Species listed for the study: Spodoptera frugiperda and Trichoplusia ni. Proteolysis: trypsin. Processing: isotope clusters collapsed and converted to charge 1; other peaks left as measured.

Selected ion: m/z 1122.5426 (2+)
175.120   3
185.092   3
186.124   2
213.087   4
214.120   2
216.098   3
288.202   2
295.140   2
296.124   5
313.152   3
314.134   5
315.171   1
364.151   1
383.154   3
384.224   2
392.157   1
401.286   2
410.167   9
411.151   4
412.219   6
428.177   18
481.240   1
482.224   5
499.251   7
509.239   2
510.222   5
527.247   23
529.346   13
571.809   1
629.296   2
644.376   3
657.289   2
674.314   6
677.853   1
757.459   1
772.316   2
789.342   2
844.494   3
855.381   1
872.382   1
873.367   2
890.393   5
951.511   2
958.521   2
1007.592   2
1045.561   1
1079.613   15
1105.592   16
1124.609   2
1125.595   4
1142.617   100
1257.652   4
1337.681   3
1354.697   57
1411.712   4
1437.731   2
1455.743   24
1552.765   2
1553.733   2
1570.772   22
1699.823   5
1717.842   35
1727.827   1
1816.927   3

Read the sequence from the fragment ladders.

The neutral mass is 2243.071 Da for the 2+ precursor at m/z 1122.5426.

y series, read from the C-terminus, starting from water plus a proton (19.018):
y1 175.120: +156.102 = R
y2 288.202: +113.082 = L/I
y3 401.286: +113.084 = L/I
y4 529.346: +128.060 = Q
y5 644.376: +115.030 = D
y6 757.459: +113.083 = L/I
y7 844.494: +87.035 = S
y8 958.521: +114.027 = N
y9 1045.561: +87.040 = S
y10 1142.617: +97.056 = P
y11 1257.652: +115.035 = D
y12 1354.697: +97.045 = P
y13 1455.743: +101.046 = T
y14 1570.772: +115.029 = D
y15 1717.842: +147.070 = F
y16 1816.927: +99.085 = V
From the last y ion up to MH+: 427.15 = a gap (residues unknown)

b series | from N-terminus | start H+ (1.007):
b2 213.087: +212.080 = possibly D + P (order not shown)
b3 314.134: +101.047 = T
b4 428.177: +114.043 = N
b5 527.247: +99.070 = V
b6 674.314: +147.067 = F
b7 789.342: +115.028 = D
b8 890.393: +101.051 = T

These singly charged ions give only part of the sequence: {212.080}TNVFDTPDPSNSLDQLLR. Mass does not tell L from I, so L stands for either.

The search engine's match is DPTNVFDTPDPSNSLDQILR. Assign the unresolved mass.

DP weighs 212.080, for the gap of 212.080.
Its calculated mass is 2243.071 Da, and the precursor gives 2243.071.

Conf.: 0.99
Identified fragments: y1 (175.120), a2 (185.092), int NV-CO (186.124), b2 (213.087), int NV (214.120), int TN (216.098), y2 (288.202), int PTN-H2O (295.140), b3-H2O (296.124), int PTN (313.152), b3 (314.134), int FDT (364.151), y3 (401.286), b4-H2O (410.167), b4-NH3 (411.151), int PTNV (412.219), b4 (428.177), a5 (499.251), b5-H2O (509.239), b5-NH3 (510.222), b5 (527.247), y4 (529.346), y10²⁺ (571.809), y5 (644.376), b6-NH3 (657.289), b6 (674.314), y12²⁺ (677.853), y6 (757.459), b7-NH3 (772.316), b7 (789.342), y7 (844.494), b8-H2O (872.382), b8-NH3 (873.367), b8 (890.393), y8 (958.521), y9 (1045.561), y10-H2O (1124.609), y10-NH3 (1125.595), y10 (1142.617), y11 (1257.652), y12-NH3 (1337.681), y12 (1354.697), y13-H2O (1437.731), y13 (1455.743), y14-H2O (1552.765), y14-NH3 (1553.733), y14 (1570.772), y15-H2O (1699.823), y15 (1717.842), y16 (1816.927)